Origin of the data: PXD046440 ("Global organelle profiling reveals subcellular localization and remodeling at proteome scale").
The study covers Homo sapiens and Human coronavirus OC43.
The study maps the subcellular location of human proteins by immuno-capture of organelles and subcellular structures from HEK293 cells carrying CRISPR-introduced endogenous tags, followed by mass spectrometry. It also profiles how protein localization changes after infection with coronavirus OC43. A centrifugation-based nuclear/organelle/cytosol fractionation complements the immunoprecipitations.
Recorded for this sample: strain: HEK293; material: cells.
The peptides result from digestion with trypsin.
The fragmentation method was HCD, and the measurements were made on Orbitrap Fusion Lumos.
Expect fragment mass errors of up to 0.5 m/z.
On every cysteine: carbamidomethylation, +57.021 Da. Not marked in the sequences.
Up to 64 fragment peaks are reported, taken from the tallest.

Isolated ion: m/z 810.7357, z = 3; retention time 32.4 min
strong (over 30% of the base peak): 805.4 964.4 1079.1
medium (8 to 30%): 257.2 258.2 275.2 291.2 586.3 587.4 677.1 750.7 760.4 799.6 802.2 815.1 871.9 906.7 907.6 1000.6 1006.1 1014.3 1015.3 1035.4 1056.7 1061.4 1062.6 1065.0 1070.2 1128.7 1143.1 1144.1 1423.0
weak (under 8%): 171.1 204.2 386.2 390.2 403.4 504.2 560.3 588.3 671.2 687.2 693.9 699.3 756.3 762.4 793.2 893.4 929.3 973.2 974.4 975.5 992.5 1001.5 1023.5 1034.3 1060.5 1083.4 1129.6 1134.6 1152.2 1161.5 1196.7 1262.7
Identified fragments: 275.2 y2 | 403.4 y3 | 504.2 y4 | 687.2 b5 | 929.3 b7 | 750.7 b11^2 | 815.1 b12^2 | 871.9 b13^2 | 964.4 b15^2 | 1014.3 b16^2 | 257.2 y2-H2O | 258.2 y2-NH3 | 386.2 y3-NH3 | 1128.7 y18-H2O^2
ID: RLCQENQWLRDELANTQQK
Assignment confidence: secure
Calculated monoisotopic mass: 2429.1870 Da; Mass error: -0.7 ppm; Source protein: Kinesin light chain 1 (KLC1, Q07866); Residues: 112-130; Protein's organism: Homo sapiens; Residues the ladder does not order: R1-E5, N6-Q7, W8-D11, A14-N15, Q18-K19